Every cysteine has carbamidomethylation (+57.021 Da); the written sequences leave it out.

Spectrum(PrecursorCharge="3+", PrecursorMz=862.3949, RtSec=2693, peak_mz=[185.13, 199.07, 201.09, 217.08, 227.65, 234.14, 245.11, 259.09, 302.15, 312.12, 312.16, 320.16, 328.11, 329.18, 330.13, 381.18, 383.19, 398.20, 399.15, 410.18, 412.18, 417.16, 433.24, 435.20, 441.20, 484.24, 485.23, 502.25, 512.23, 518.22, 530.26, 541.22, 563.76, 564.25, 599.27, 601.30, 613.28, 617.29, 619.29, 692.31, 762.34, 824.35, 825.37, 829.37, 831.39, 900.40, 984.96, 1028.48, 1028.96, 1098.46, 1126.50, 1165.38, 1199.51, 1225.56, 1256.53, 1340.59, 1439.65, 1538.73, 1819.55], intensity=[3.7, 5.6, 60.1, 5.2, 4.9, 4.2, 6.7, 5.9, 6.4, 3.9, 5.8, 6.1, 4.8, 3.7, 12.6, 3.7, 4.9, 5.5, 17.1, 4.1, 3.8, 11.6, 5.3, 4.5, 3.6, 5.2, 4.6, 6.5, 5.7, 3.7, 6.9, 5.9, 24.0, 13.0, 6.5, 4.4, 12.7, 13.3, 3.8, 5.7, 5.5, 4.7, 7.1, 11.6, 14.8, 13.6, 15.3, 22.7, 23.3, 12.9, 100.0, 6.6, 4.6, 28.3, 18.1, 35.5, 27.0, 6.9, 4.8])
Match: AEESLSGGSTQVVDVPEAHQEMER
Certainty: secure, 99%
From protein: HDIG domain protein (MXAN_4737, Q1D374); Location: 254-277; Taxon: Myxococcus xanthus; Residues the ladder does not order: A1-E2, G7-Q11, P16-E17, M22-R24
Assignments: {"internal-ES-18": 199.07, "b2": 201.09, "internal-ES": 217.08, "internal-EE": 259.09, "b3-18": 312.12, "internal-DVP": 312.16, "internal-TQV": 329.18, "b3": 330.13, "b4-18": 399.15, "b4": 417.16, "y3": 435.20, "internal-DVPE": 441.20, "b5-18": 512.23, "y9(2+)": 563.76, "y4": 564.25, "b6-18": 599.27, "y10(2+)": 613.28, "b6": 617.29, "y5": 692.31, "y6": 829.37, "y7": 900.40, "y18(2+)": 984.96, "y19(2+)": 1028.48, "y9": 1126.50, "y10": 1225.56, "y11": 1340.59, "y12": 1439.65, "y13": 1538.73}

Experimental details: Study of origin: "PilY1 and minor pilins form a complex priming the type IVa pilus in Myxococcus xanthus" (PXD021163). Sample source (organism): Myxococcus xanthus DK 1622. Experimental condition: strain: DK1622 derivative. Cleaved with trypsin. Mass spectrometer: Q Exactive.